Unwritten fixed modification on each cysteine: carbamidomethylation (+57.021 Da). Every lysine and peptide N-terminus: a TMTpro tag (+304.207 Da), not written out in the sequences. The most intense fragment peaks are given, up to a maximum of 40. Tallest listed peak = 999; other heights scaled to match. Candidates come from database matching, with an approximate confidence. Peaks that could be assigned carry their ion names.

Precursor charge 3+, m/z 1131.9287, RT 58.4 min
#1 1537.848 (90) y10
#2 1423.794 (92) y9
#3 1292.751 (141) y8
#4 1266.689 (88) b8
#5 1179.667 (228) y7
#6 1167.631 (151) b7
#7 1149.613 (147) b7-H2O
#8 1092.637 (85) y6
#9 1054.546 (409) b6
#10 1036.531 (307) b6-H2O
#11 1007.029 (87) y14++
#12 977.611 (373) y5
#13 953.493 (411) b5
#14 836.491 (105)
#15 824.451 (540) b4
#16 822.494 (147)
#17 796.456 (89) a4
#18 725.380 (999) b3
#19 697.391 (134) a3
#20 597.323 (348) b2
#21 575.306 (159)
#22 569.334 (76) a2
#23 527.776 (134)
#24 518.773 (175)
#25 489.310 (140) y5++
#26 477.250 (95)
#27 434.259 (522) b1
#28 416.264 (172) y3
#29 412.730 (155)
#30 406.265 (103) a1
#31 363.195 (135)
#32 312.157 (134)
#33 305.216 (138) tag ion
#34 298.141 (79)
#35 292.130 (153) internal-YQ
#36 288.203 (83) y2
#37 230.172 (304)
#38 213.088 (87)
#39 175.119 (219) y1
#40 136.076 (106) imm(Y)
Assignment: EYQVETIVDTLCTNMLSDKEQLR (confidence 99%)
PTMs: only the fixed ones
Monoisotopic mass: 3392.7453 Da
Precursor error: +5.6 ppm
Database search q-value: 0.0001
Species: Mus musculus
Measured neutral mass: 3392.764 Da
Residues whose order the peaks leave open: T10-T13, K19-E20

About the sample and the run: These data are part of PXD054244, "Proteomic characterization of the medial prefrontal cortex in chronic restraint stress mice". The sample was prepared from Mus musculus. The sample: material: medial prefrontal cortex. Protease for the digest: trypsin. Note that the instrument was Orbitrap Fusion Lumos.